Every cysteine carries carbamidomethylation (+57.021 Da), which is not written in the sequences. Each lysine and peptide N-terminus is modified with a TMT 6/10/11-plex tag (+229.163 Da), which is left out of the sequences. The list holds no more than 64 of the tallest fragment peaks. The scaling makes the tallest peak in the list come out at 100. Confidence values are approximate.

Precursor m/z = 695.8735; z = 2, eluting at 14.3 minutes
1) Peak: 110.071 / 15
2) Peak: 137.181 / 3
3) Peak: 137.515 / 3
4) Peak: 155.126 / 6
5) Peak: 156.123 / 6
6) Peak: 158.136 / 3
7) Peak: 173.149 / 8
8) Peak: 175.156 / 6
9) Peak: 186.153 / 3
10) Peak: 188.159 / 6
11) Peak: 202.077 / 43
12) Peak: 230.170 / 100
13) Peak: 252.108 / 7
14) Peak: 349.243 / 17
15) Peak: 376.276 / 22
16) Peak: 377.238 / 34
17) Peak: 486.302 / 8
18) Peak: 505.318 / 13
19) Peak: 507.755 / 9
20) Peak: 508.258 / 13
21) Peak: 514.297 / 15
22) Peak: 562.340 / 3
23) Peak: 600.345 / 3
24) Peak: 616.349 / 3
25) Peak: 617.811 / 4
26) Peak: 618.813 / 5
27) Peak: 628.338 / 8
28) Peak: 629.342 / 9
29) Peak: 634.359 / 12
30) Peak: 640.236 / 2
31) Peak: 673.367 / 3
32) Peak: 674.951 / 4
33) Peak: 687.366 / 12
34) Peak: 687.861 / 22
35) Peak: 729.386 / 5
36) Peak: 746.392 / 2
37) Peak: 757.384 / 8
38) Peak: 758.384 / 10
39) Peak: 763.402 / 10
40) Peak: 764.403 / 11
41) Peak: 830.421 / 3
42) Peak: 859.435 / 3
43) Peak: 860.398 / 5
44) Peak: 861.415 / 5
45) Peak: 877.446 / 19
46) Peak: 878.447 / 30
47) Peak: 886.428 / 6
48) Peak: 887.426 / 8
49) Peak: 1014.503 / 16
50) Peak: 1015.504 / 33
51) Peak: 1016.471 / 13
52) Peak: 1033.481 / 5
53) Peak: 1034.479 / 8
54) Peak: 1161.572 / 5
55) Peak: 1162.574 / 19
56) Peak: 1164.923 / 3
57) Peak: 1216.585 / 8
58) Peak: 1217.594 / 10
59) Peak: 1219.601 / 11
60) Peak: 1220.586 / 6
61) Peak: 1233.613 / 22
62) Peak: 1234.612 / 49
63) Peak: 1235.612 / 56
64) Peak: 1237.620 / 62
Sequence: FHNEEEK
Reliability: firm, 99%
Not ruled out: none in contention
Mods: only the fixed ones
Elemental formula: C56[13C]8H97N13[15N]2O19
Precursor mass error: +2.2 ppm
Share of listed intensity explained: 37%
Cleavages seen: 6 of 6
Neutral mass: 1389.732 Da
Peaks accounted for:
1) Peak: 110.071 / 15 "H immonium"
2) Peak: 137.181 / 3 "unknown"
3) Peak: 137.515 / 3 "unknown"
4) Peak: 155.126 / 6 "unknown"
5) Peak: 156.123 / 6 "unknown"
6) Peak: 158.136 / 3 "unknown"
7) Peak: 173.149 / 8 "unknown"
8) Peak: 175.156 / 6 "unknown"
9) Peak: 186.153 / 3 "unknown"
10) Peak: 188.159 / 6 "unknown"
11) Peak: 202.077 / 43 "unknown"
12) Peak: 230.170 / 100 "cleaved tag"
13) Peak: 252.108 / 7 "unknown"
14) Peak: 349.243 / 17 "a1"
15) Peak: 376.276 / 22 "y1"
16) Peak: 377.238 / 34 "b1"
17) Peak: 486.302 / 8 "a2"
18) Peak: 505.318 / 13 "y2"
19) Peak: 507.755 / 9 "y6 2+"
20) Peak: 508.258 / 13 "unknown"
21) Peak: 514.297 / 15 "b2"
22) Peak: 562.340 / 3 "unknown"
23) Peak: 600.345 / 3 "a3"
24) Peak: 616.349 / 3 "y3-H2O"
25) Peak: 617.811 / 4 "unknown"
26) Peak: 618.813 / 5 "unknown"
27) Peak: 628.338 / 8 "b3"
28) Peak: 629.342 / 9 "unknown"
29) Peak: 634.359 / 12 "y3"
30) Peak: 640.236 / 2 "unknown"
31) Peak: 673.367 / 3 "unknown"
32) Peak: 674.951 / 4 "unknown"
33) Peak: 687.366 / 12 "unknown"
34) Peak: 687.861 / 22 "unknown"
35) Peak: 729.386 / 5 "a4"
36) Peak: 746.392 / 2 "unknown"
37) Peak: 757.384 / 8 "b4"
38) Peak: 758.384 / 10 "unknown"
39) Peak: 763.402 / 10 "y4"
40) Peak: 764.403 / 11 "unknown"
41) Peak: 830.421 / 3 "unknown"
42) Peak: 859.435 / 3 "y5-H2O"
43) Peak: 860.398 / 5 "unknown"
44) Peak: 861.415 / 5 "unknown"
45) Peak: 877.446 / 19 "y5"
46) Peak: 878.447 / 30 "unknown"
47) Peak: 886.428 / 6 "b5"
48) Peak: 887.426 / 8 "unknown"
49) Peak: 1014.503 / 16 "y6"
50) Peak: 1015.504 / 33 "unknown"
51) Peak: 1016.471 / 13 "unknown"
52) Peak: 1033.481 / 5 "unknown"
53) Peak: 1034.479 / 8 "unknown"
54) Peak: 1161.572 / 5 "unknown"
55) Peak: 1162.574 / 19 "unknown"
56) Peak: 1164.923 / 3 "unknown"
57) Peak: 1216.585 / 8 "unknown"
58) Peak: 1217.594 / 10 "unknown"
59) Peak: 1219.601 / 11 "unknown"
60) Peak: 1220.586 / 6 "unknown"
61) Peak: 1233.613 / 22 "unknown"
62) Peak: 1234.612 / 49 "unknown"
63) Peak: 1235.612 / 56 "unknown"
64) Peak: 1237.620 / 62 "unknown"

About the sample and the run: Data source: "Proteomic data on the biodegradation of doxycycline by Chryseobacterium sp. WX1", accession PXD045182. Sample from Chryseobacterium sp. P567. Sample details: strain: WX1; material: cells; time: 24 h; medium: doxycycline degradation medium. The peptides result from digestion with trypsin. Note that the data were acquired on Orbitrap Exploris 480 with HCD fragmentation.